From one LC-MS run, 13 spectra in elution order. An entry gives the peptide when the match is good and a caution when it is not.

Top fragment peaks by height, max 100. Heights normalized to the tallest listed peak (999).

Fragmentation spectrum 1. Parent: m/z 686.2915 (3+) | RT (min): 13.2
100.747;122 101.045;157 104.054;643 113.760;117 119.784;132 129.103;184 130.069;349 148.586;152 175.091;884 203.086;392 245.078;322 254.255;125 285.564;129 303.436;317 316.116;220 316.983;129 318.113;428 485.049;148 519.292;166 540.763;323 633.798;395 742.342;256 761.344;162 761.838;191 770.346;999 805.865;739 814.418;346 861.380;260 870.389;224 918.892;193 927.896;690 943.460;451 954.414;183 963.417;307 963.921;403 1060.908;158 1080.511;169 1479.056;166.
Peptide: MADEAGSEADHEGTHSTK(+27.99)R
Estimated confidence: 0.55
Not ruled out: MADEAGSEADHEGTHS(+27.99)TKR - 0.25; MADEAGSEADHEGTHST(+27.99)KR - 0.10
The site of the modification is ambiguous.
Peaks accounted for (top candidate):
Imm-M 104.054
a2 175.091
b2 203.086
int(DE) 245.078
int(ADE) 316.116
b3 318.113
y4 519.292
y9(2+) 540.763
y11(2+) 633.798
y14-H2O(2+) 761.344
y14-NH3(2+) 761.838
y14(2+) 770.346
y15(2+) 805.865
y7 814.418
y16-H2O(2+) 861.380
y16(2+) 870.389
y17-H2O(2+) 918.892
y17(2+) 927.896
y8 943.460
y18-H2O(2+) 954.414
y18(2+) 963.417
y18(2+) isotope 963.921
y9 1080.511

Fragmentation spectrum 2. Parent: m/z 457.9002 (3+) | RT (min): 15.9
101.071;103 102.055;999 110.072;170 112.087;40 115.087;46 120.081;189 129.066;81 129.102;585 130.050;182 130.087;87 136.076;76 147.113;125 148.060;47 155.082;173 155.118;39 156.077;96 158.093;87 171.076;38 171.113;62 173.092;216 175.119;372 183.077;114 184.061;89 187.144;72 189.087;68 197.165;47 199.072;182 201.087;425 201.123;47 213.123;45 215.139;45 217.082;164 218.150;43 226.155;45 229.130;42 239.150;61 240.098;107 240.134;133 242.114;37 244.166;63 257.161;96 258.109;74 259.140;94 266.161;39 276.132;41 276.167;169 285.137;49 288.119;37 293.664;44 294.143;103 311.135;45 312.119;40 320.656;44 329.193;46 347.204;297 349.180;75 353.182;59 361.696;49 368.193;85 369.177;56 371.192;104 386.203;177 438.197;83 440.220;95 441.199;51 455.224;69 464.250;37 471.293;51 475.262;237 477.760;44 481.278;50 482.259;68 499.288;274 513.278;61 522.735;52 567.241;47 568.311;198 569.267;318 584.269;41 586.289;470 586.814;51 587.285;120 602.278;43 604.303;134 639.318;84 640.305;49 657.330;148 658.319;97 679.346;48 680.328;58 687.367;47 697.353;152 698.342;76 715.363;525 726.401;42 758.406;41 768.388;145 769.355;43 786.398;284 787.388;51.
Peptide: KQELSEAE(-18.01)QATR
Estimated confidence: 0.85
Theoretical neutral mass: 1370.6790 Da
Explained intensity: 70%
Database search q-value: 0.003
Order taken from the database: K1-Q2
Peaks accounted for:
Imm-Q 101.071
Imm-E 102.055
Imm-R-NH3 112.087
b2-H2O(2+) 120.081
int(AE(-18.01)-CO) 155.082
y1-NH3 158.093
int(AT) 173.092
y1 175.119
int(AE(-18.01)) 183.077
int(SE-CO) 189.087
int(SE-H2O) 199.072
int(EA) 201.087
int(LS) 201.123
int(SE) 217.082
y4-H2O(2+) 229.130
b2-H2O 239.150
int(E(-18.01)Q) 240.098
b2-NH3 240.134
b2 257.161
int(QE) 258.109
y2-NH3 259.140
y2 276.167
y5-NH3(2+) 285.137
int(SEA) 288.119
b5(2+) 293.664
int(AE(-18.01)Q) 311.135
int(EAE(-18.01)) 312.119
y6-NH3(2+) 320.656
y3-H2O 329.193
y3 347.204
b6-H2O(2+) 349.180
int(QEL-H2O) 353.182
b3-H2O 368.193
b3-NH3 369.177
int(QEL) 371.192
b3 386.203
a4 471.293
y4 475.262
b4-H2O 481.278
b4-NH3 482.259
b4 499.288
b5-H2O 568.311
y5-NH3 569.267
y5 586.289
y6-H2O 639.318
y6-NH3 640.305
y6 657.330
a6 687.367
b6-H2O 697.353
b6-NH3 698.342
b6 715.363
a7 758.406
b7-H2O 768.388
y7-NH3 769.355
b7 786.398

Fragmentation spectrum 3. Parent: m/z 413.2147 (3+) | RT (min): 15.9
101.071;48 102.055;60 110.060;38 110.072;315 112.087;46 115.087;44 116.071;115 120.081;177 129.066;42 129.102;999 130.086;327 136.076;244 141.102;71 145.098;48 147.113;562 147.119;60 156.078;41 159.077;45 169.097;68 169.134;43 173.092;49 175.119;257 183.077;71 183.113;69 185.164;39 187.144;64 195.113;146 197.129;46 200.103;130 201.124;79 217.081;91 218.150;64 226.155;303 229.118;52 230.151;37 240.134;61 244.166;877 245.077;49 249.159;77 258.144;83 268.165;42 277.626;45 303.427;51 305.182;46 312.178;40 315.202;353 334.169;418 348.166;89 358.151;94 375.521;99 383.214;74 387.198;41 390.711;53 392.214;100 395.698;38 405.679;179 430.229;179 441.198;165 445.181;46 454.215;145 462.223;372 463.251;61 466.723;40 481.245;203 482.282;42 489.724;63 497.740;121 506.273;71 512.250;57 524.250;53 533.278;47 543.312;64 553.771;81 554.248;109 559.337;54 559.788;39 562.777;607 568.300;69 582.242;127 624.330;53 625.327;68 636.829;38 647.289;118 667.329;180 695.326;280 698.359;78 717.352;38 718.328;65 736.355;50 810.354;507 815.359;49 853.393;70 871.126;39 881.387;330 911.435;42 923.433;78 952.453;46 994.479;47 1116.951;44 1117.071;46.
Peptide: IYHSH(+57.02)IDAPK
Estimated confidence: 0.45
Not ruled out: IYH(+57.02)SHIDAPK - 0.30
The site of the modification is ambiguous.
Peaks accounted for (top candidate):
Imm-H 110.072
y1-H2O 129.102
y1-NH3 130.086
Imm-Y 136.076
y1 147.113
y2-H2O 226.155
y2 244.166
a2 249.159
y3 315.202
b5(2+) 348.166
y9(3+) 375.521
b6-H2O(2+) 395.698
y4 430.229
b7(2+) 462.223
y8(2+) 481.245
b8(2+) 497.740
y5 543.312
y9-H2O(2+) 553.771
y9(2+) 562.777
int(YHSH(+57.02)) 582.242
a5 667.329
b5 695.326
b7 923.433
b8 994.479

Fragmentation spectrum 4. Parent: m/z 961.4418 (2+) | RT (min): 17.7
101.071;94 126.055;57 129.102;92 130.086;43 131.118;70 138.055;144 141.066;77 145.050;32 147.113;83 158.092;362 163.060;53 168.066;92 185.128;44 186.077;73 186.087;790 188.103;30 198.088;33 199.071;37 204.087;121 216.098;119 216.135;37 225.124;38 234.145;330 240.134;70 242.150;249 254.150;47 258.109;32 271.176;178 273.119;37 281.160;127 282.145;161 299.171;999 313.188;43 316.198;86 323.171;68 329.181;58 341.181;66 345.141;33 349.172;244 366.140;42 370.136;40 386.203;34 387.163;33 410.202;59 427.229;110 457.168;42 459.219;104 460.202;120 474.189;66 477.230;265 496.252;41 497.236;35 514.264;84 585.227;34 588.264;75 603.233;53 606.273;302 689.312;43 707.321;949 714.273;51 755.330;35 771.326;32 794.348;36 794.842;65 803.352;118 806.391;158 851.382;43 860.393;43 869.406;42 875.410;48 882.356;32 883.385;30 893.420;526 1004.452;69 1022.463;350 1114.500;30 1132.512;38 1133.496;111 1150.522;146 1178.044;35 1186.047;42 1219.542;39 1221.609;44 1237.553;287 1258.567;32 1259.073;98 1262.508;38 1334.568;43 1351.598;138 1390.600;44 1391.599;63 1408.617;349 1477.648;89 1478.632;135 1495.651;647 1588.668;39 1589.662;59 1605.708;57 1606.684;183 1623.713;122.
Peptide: NALQSGNSQESVTEQDSK
Estimated confidence: 0.99
Theoretical neutral mass: 1920.8661 Da
Explained intensity: 83%
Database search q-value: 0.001
Order taken from the database: N1-A2
Peaks accounted for:
Imm-Q 101.071
y1-H2O 129.102
y1-NH3 130.086
y1 147.113
a2 158.092
int(AL) 185.128
b2 186.087
int(QS-CO) 188.103
int(QS-H2O) 198.088
int(QS) 216.098
y2-H2O 216.135
y2 234.145
int(LQ) 242.150
int(QE) 258.109
a3 271.176
int(QSG) 273.119
b3-H2O 281.160
b3-NH3 282.145
b3 299.171
int(ALQ) 313.188
int(LQS) 329.181
int(SQE) 345.141
y3 349.172
int(LQSG) 386.203
int(QSGN) 387.163
b4-NH3 410.202
b4 427.229
y4-H2O 459.219
y4-NH3 460.202
y4 477.230
b5-H2O 496.252
b5-NH3 497.236
b5 514.264
y5-H2O 588.264
y5 606.273
y6-H2O 689.312
y6 707.321
b8-NH3 755.330
y15-H2O(2+) 803.352
y7 806.391
y16-NH3(2+) 860.393
y8-H2O 875.410
b9-NH3 883.385
y8 893.420
y9-H2O 1004.452
y9 1022.463
y10-H2O 1132.512
y10-NH3 1133.496
y10 1150.522
y11-H2O 1219.542
y11 1237.553
y12-NH3 1334.568
y12 1351.598
y13-H2O 1390.600
y13-NH3 1391.599
y13 1408.617
y14-H2O 1477.648
y14-NH3 1478.632
y14 1495.651
y15-H2O 1605.708
y15-NH3 1606.684
y15 1623.713

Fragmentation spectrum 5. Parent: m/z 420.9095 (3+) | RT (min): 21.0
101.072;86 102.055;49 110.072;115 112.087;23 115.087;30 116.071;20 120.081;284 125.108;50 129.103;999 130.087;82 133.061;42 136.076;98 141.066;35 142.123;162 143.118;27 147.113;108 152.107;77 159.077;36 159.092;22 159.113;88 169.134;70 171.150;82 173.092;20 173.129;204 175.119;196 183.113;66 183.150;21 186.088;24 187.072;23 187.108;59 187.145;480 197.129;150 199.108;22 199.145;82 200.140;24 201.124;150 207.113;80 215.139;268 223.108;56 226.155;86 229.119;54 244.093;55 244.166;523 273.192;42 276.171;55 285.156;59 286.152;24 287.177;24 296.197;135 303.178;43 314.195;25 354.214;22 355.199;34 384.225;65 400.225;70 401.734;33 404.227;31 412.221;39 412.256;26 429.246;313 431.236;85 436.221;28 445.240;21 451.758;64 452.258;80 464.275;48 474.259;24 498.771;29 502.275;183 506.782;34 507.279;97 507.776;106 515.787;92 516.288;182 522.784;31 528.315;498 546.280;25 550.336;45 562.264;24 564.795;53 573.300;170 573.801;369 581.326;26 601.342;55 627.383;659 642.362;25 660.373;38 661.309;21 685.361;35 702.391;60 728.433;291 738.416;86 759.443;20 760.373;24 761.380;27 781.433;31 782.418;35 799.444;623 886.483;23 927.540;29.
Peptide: VSFKPTVAQQR
Estimated confidence: 0.90
Theoretical neutral mass: 1259.6986 Da
Explained intensity: 20%
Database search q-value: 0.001
Order taken from the database: none
Peaks accounted for:
Imm-Q 101.072
Imm-R-NH3 112.087
Imm-F 120.081
a2 159.113
y1 175.119
b2 187.108
y2-NH3 286.152
y2 303.178
y7(2+) 400.225
y3 431.236
y8(2+) 464.275
y4 502.275
y10(2+) 581.326
y5 601.342
b6-H2O 642.362
b6 660.373
y6-NH3 685.361
y6 702.391
b7 759.443
y7-H2O 781.433
y7-NH3 782.418
y7 799.444
y8 927.540

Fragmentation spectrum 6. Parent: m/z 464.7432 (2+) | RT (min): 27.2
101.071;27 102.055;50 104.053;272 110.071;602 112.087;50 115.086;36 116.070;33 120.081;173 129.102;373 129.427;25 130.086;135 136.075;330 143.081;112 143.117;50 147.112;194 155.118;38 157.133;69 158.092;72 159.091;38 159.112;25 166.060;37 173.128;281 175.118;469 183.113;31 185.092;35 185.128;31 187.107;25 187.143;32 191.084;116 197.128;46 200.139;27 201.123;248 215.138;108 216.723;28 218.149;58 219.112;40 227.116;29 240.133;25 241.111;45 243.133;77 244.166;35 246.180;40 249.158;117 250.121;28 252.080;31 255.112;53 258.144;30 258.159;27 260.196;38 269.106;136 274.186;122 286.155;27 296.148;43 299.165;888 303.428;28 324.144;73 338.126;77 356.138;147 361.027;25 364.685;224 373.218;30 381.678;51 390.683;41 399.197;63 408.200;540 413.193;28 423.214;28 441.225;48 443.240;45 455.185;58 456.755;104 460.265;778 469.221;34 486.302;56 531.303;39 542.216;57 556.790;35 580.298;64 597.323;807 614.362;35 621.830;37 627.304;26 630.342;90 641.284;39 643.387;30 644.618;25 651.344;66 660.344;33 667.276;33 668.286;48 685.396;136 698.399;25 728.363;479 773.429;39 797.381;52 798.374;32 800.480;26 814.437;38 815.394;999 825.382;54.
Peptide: LSMHWVR
Estimated confidence: 0.99
Theoretical neutral mass: 927.4749 Da
Explained intensity: 67%
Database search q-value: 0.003
Order taken from the database: none
Peaks accounted for:
Imm-M 104.053
Imm-H 110.071
Imm-R-NH3 112.087
y1-NH3 158.092
Imm-W 159.091
a2 173.128
y1 175.118
b2-H2O 183.113
b2 201.123
int(MH-CO) 241.111
int(WV-CO) 258.159
int(MH) 269.106
y2 274.186
int(WV) 286.155
int(HW-CO) 296.148
y4(2+) 299.165
int(HW) 324.144
int(SMH-H2O) 338.126
int(SMH) 356.138
y5(2+) 364.685
y6-H2O(2+) 399.197
y6(2+) 408.200
int(HWV) 423.214
a4 441.225
y3-NH3 443.240
int(MHW) 455.185
y3 460.265
b4 469.221
int(SMHW) 542.216
y4-NH3 580.298
y4 597.323
y5 728.363
y6-H2O 797.381
y6-NH3 798.374
y6 815.394

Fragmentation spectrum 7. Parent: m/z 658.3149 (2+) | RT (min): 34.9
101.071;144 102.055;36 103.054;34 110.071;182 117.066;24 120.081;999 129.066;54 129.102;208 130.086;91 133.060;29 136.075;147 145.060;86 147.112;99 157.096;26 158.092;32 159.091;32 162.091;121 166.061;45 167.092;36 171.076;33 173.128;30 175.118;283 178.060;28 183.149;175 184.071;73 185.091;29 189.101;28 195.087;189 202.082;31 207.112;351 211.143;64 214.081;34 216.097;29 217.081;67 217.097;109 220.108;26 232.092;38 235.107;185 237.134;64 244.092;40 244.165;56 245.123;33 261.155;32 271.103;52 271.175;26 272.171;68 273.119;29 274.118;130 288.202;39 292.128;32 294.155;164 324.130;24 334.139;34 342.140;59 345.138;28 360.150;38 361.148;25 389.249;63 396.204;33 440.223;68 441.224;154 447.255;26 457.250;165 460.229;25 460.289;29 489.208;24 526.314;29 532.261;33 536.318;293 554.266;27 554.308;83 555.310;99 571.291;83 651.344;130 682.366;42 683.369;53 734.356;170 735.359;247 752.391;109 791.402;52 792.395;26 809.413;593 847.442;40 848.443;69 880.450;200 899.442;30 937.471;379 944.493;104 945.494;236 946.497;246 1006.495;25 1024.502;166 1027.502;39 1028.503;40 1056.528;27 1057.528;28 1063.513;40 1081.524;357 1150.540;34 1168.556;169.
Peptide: FSGSGAGTDFT(+27.99)LK
Estimated confidence: 0.85
Theoretical neutral mass: 1314.6092 Da
Explained intensity: 54%
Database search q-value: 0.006
Order taken from the database: T11-L12
Peaks accounted for:
int(GA-CO) 101.071
Imm-F 120.081
int(GA) 129.066
y1-H2O 129.102
y1-NH3 130.086
y1 147.112
int(GSG) 202.082
a2 207.112
b2-H2O 217.097
b2 235.107
int(GSGA) 273.119
b3-H2O 274.118
b3 292.128
b4-H2O 361.148
y3 389.249
y7-H2O(2+) 396.204
y9-H2O(2+) 460.229
b6-H2O 489.208
y11-H2O(2+) 532.261
y4 536.318
y5 651.344
y6-NH3 735.359
y6 752.391
y7-H2O 791.402
y7-NH3 792.395
y7 809.413
y8 880.450
y9 937.471
y10-H2O 1006.495
y10 1024.502
y11-H2O 1063.513
y11 1081.524
y12-H2O 1150.540
y12 1168.556

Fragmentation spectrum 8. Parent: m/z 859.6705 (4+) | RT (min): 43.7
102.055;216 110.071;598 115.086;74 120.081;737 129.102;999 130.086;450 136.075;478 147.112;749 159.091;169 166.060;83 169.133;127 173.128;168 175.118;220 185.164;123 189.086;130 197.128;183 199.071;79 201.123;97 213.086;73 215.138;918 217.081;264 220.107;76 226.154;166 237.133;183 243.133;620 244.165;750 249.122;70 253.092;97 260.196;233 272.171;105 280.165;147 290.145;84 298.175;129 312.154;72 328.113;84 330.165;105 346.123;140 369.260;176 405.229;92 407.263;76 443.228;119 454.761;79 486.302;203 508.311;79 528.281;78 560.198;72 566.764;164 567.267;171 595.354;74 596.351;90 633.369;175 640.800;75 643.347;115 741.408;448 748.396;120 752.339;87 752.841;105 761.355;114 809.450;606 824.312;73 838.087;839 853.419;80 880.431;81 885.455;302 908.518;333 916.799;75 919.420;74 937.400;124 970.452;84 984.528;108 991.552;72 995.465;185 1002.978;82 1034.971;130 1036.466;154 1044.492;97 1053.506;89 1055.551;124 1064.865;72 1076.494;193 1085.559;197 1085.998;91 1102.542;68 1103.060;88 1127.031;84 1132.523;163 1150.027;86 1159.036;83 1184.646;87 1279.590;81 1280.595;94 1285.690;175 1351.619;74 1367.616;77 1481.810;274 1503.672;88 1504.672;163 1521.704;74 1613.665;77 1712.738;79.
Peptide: LESEETMVLEAHDAQGDVPVTVTVHDFPGK(+57.02)K
Estimated confidence: 0.40
Peaks accounted for:
Imm-E 102.055
Imm-H 110.071
Imm-F 120.081
y1-H2O 129.102
y1-NH3 130.086
y1 147.112
a2 215.138
b2 243.133
int(PVT-H2O) 280.165
int(PVT) 298.175
b3-H2O 312.154
int(ESE-H2O) 328.113
b3 330.165
int(ESE) 346.123
y7(2+) 443.228
y4 486.302
y5 633.369
y11(2+) 643.347
y13(2+) 741.408
y6 748.396
y7 885.455
y8 984.528
y9 1085.559
y20(2+) 1102.542
y10 1184.646
y11 1285.690
b12-H2O 1351.619
y13 1481.810

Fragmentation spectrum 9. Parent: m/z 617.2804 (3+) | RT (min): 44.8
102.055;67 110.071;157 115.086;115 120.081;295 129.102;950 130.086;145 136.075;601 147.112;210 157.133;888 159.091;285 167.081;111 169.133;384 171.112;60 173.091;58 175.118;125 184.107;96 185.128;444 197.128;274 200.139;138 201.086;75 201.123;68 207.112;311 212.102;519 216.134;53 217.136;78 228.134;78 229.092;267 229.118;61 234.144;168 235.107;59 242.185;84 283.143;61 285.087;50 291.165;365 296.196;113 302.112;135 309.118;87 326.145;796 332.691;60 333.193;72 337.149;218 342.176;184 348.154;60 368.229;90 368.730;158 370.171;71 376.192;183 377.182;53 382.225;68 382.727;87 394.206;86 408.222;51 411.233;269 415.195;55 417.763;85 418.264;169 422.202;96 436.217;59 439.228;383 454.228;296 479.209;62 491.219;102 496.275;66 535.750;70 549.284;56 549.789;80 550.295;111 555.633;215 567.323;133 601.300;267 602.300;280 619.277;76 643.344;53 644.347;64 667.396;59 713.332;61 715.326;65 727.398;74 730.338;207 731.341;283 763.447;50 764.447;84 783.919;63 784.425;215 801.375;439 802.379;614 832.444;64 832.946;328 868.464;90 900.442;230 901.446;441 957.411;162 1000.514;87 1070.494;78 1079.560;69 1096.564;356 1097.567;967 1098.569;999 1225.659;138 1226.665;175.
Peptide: AYWDIMISNHQN(+0.98)SNR
Estimated confidence: 0.75
Not ruled out: AYWDIMISNHQNSN(+0.98)R - 0.10
The site of the modification is ambiguous.
Peaks accounted for (top candidate):
Imm-H 110.071
Imm-Y 136.075
Imm-W 159.091
y1 175.118
a2 207.112
b2 235.107
y3 376.192
y8(2+) 479.209
y4 491.219
y9(2+) 535.750
y5 619.277
y12(2+) 715.326
y8 957.411
y9 1070.494

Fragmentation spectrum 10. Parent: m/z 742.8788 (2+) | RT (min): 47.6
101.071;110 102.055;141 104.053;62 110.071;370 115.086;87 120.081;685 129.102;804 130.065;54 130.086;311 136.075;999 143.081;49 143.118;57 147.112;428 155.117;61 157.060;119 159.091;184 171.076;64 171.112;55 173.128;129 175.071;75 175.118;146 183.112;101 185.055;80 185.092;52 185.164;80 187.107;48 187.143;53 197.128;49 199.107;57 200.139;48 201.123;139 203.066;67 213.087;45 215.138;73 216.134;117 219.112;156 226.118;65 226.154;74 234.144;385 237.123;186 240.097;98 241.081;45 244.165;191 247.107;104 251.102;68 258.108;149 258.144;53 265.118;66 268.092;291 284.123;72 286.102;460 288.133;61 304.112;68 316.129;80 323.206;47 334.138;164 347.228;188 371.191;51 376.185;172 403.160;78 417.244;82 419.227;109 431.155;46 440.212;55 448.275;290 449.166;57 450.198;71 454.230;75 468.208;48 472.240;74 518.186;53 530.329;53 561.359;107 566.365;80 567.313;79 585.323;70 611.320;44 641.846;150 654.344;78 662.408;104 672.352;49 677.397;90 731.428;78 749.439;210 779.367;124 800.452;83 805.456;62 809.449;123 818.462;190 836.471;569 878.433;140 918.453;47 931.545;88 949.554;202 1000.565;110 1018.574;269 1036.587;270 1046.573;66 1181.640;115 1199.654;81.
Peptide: DST(-18.01)YSLSSTLTLSK
Estimated confidence: 0.80
Peaks accounted for:
y1-H2O 129.102
y1-NH3 130.086
Imm-Y 136.075
int(ST(-18.01)-CO) 143.081
y1 147.112
int(ST(-18.01)) 171.076
int(SL-CO) 173.128
a2 175.071
int(SL-H2O) 183.112
b2-H2O 185.055
int(TL-CO) 187.143
int(TL-H2O) 197.128
int(SL) 201.123
b2 203.066
int(TL) 215.138
y2-H2O 216.134
int(T(-18.01)Y-CO) 219.112
y2 234.144
int(T(-18.01)Y) 247.107
int(YS) 251.102
a3 258.108
b3-H2O 268.092
b3 286.102
int(ST(-18.01)Y-H2O) 316.129
int(ST(-18.01)Y) 334.138
y3 347.228
b4-H2O 431.155
y4 448.275
b4 449.166
b5-H2O 518.186
y5 561.359
y12(2+) 641.846
y6 662.408
y7-H2O 731.428
y7 749.439
y8-H2O 818.462
y8 836.471
y9-H2O 931.545
y9 949.554
y10-H2O 1018.574
y10 1036.587
y11-H2O 1181.640
y11 1199.654

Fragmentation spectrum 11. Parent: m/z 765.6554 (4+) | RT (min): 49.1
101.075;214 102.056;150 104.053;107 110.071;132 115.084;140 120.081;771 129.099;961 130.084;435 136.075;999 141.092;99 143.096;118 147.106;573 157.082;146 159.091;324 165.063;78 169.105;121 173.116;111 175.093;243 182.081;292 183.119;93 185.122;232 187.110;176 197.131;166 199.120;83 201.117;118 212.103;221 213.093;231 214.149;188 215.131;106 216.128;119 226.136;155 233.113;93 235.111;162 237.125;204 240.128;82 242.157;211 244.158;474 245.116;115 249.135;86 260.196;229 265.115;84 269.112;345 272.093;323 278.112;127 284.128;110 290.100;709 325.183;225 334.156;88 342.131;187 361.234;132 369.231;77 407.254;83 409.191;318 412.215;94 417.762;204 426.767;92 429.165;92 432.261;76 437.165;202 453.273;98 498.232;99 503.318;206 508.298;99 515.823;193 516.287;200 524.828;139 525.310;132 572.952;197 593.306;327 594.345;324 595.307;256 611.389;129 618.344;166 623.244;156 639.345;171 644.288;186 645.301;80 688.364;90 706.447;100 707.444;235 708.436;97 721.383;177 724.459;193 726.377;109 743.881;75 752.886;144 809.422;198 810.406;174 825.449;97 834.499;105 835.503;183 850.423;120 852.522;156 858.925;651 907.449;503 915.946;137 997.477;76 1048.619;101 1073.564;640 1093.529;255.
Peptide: QLIK(+57.02)AIQLTYNPDESSKPNMIDAATLK
Estimated confidence: 0.50
Not ruled out: (+57.02)-QLIKAIQLTYNPDESSKPNMIDAATLK - 0.20
The site of the modification is ambiguous.
Peaks accounted for (top candidate):
Imm-E 102.056
Imm-M 104.053
y1-NH3 130.084
Imm-Y 136.075
y2 260.196
int(PDE) 342.131
b7-H2O(2+) 417.762
b7(2+) 426.767
y5 503.318
b9-H2O(2+) 524.828
y16(3+) 572.952
b5 611.389
y6 618.344
int(PDESSK) 644.288
y13(2+) 688.364
b6-NH3 707.444
y14-H2O(2+) 743.881
y14(2+) 752.886
y15(2+) 810.406
b7-NH3 835.503
b7 852.522
y16(2+) 858.925
y17(2+) 915.946
y18(2+) 997.477
y10 1073.564

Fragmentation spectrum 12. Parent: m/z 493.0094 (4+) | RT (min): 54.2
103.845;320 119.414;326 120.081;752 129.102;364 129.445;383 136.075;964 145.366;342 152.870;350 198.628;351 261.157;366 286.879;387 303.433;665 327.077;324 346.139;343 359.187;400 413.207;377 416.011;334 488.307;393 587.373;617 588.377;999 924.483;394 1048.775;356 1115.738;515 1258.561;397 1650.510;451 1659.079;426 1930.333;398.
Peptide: TIHDLHLFIENIDFNK
Estimated confidence: 0.20
Not ruled out: KKVTAMQLYEC(+57.02)QLIDK via the M+1 peak - 0.15; KKVTAMQ(+0.98)LYEC(+57.02)QLIDK - 0.10; KKVTAMQLYEC(+57.02)Q(+0.98)LIDK - 0.10
Peaks accounted for (top candidate):
Imm-F 120.081
y1-H2O 129.102
y2 261.157
b6(2+) 359.187

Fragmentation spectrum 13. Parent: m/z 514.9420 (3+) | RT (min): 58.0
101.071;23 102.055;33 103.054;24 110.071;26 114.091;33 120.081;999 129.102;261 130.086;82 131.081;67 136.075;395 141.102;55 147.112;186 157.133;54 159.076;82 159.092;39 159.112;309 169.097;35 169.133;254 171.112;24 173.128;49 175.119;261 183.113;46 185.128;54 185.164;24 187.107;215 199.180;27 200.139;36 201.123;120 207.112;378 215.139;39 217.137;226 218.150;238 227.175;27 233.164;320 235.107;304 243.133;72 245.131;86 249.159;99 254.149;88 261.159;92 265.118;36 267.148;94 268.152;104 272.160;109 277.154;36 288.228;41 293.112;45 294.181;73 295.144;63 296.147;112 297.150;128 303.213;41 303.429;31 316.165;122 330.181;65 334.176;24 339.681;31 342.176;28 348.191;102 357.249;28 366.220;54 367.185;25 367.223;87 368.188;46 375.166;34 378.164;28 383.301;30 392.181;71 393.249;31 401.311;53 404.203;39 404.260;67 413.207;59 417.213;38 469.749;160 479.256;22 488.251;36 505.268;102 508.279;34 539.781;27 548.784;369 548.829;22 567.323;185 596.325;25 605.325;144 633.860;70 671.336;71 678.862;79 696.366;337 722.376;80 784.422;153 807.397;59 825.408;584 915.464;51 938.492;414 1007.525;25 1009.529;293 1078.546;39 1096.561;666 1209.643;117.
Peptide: VSFLSALEEYT(+27.99)KK
Estimated confidence: 0.90
Theoretical neutral mass: 1541.7977 Da
Explained intensity: 59%
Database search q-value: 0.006
Order taken from the database: T11-K12
Peaks accounted for:
Imm-E 102.055
Imm-F 120.081
y1-H2O 129.102
y1-NH3 130.086
int(SA-CO) 131.081
Imm-Y 136.075
y1 147.112
int(AL-CO) 157.133
int(SA) 159.076
a2 159.112
b2-H2O 169.097
int(LS-CO) 173.128
int(LS-H2O) 183.113
int(AL) 185.128
b2 187.107
int(LS) 201.123
b3-H2O 316.165
b3 334.176
y5-H2O(2+) 339.681
y6-H2O(2+) 404.203
y3 404.260
y6(2+) 413.207
y7(2+) 469.749
y8(2+) 505.268
y9-H2O(2+) 539.781
y9(2+) 548.784
y4 567.323
y10-H2O(2+) 596.325
b6 605.325
y11(2+) 678.862
y5 696.366
y12(2+) 722.376
y6-H2O 807.397
y6 825.408
y7 938.492
y8 1009.529
y9-H2O 1078.546
y9 1096.561
y10 1209.643

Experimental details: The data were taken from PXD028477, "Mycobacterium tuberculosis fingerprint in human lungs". Organisms in this study: Homo sapiens and Mycobacterium tuberculosis H37Rv. EBC lyophilised; 35 µg protein in 5% SDS, TCEP/chloroacetamide, S-Trap trypsin digestion; nanoLC C18 50 cm, 60 min gradient, Q Exactive HF-X DDA top12 HCD; Mascot search against human and M. tuberculosis H37Rv. The sample: material: exhaled breath condensate; extract: total protein, trypsin digest. Proteins were cut into peptides with trypsin. Instrument | Q Exactive HF-X.